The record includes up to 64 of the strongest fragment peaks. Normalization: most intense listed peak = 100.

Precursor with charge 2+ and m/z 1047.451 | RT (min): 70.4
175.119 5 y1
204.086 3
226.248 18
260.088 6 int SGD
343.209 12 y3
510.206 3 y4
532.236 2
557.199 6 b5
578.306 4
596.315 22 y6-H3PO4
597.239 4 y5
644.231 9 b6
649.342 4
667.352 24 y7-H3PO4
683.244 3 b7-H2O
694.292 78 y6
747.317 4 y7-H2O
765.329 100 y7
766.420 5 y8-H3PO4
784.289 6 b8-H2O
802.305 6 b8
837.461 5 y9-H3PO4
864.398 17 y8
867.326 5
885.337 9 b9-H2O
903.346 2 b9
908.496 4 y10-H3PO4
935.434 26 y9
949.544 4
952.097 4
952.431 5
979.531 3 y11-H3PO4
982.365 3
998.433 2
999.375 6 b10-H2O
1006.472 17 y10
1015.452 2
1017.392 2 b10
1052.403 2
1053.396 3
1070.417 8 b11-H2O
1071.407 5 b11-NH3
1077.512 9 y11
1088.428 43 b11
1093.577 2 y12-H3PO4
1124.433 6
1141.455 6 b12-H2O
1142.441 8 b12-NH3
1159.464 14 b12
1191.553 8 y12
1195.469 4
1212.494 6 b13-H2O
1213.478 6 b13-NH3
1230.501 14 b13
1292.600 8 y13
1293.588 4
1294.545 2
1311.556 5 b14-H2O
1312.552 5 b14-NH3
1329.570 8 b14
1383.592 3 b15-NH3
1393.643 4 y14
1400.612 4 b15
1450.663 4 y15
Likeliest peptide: [-17.0265]-QWSGDSGTTNAAAVAPSS[+79.9663]PAR
Confidence: 98%
Also possible: none found
Chemical formula: C84H129N26O35P
Intensity explained: 88%
Backbone bonds with an ion: 15 of 20
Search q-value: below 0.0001
Neutral mass: 2092.887 Da

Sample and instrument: Taxonomy: Arabidopsis thaliana. Conditions of this sample: strain: Col-0; genotype: wild type; material: root; treatment: abscisic acid (ABA); dose: 50 µM; time: 0 min; extract: phosphopeptide enrichment (HAMMOC). The peptides come from proteins digested with trypsin. Instrument = Q Exactive; fragmentation = HCD.